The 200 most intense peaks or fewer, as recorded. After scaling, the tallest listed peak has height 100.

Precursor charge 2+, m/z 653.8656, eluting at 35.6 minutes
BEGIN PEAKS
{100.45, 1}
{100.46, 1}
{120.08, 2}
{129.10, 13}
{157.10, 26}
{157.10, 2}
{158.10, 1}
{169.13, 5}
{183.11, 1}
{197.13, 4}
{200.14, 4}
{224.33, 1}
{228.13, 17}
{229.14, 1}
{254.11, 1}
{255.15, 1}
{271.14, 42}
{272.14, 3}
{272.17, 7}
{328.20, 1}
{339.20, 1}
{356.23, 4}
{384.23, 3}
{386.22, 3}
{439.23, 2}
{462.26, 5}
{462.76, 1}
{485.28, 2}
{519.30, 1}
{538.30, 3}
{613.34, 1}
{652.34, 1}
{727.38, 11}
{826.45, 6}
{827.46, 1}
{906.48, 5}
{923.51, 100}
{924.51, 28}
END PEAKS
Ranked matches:
1. (carb)-LNIPVNQVNPR [85%]
Modified residues: carbamylation on the N-terminus | Formula: C56H95N19O17 | Monoisotopic mass: 1305.7153 Da | Precursor error: +1.0 ppm | Explained intensity: 97% | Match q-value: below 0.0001 | Measured neutral mass: 1305.717 Da
Peak assignments:
y2: 272.17
y3: 386.22
y4: 485.28
y5: 613.34
y6: 727.38
y7: 826.45
y8: 923.51
y8^2: 462.26
b1: 157.10
b2: 271.14
b3: 384.23
y2-NH3: 255.15
y8-NH3: 906.48
b2-NH3: 254.11
a1: 129.10
a3: 356.23
PV-CO internal: 169.13
PV internal: 197.13
NI-CO internal: 200.14
NI internal: 228.13
PVNQ internal: 439.23
PVNQV internal: 538.30
PVNQVN internal: 652.34
b1 isotope: 158.10
NI internal isotope: 229.14
b2 isotope: 272.14
y8^2 isotope: 462.76
y7 isotope: 827.46
y8 isotope: 924.51

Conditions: The biological material was derived from Mus musculus. Protease: trypsin. Fragmentation was done with HCD.